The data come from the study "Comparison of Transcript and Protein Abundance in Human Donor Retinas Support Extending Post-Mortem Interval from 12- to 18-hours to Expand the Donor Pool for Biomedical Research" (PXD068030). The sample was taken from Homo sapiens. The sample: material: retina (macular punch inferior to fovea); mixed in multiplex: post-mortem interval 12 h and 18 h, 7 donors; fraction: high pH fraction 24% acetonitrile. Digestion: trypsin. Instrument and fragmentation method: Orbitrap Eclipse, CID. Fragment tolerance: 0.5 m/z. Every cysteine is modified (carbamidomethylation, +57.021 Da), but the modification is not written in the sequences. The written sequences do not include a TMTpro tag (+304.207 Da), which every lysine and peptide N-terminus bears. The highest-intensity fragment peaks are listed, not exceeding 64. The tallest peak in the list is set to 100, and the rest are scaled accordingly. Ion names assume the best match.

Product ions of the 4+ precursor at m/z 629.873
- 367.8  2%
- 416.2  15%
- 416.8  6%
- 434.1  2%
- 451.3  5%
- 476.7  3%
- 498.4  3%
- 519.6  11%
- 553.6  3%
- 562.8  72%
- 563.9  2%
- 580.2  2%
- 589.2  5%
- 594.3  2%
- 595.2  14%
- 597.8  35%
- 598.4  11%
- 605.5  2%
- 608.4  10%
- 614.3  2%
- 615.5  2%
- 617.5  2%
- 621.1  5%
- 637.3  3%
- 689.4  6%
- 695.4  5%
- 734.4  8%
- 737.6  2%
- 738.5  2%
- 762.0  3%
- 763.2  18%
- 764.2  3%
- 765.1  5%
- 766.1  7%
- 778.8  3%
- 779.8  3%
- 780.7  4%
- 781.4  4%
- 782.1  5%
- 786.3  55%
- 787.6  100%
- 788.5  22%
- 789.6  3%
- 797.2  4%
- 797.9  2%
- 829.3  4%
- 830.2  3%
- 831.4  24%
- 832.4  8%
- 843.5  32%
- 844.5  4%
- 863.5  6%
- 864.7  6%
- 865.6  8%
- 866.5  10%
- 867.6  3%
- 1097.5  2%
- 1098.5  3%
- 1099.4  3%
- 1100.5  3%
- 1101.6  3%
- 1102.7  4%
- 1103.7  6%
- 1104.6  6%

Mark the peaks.
562.8 b6+++; 843.5 b6++; 831.4 y5; 416.2 y5++; 595.2 b7+++; 519.6 b5+++; 866.5 b2; 832.4 y5 isotope; 734.4 y4; 451.3 y1; 637.3 y3; 867.6 b2 isotope; 580.2 y2

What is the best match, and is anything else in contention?
EKEKEEPPGEK
Estimated confidence: very strong
Not ruled out: none close

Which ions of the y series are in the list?
y1, y2, y3, y4 and y5.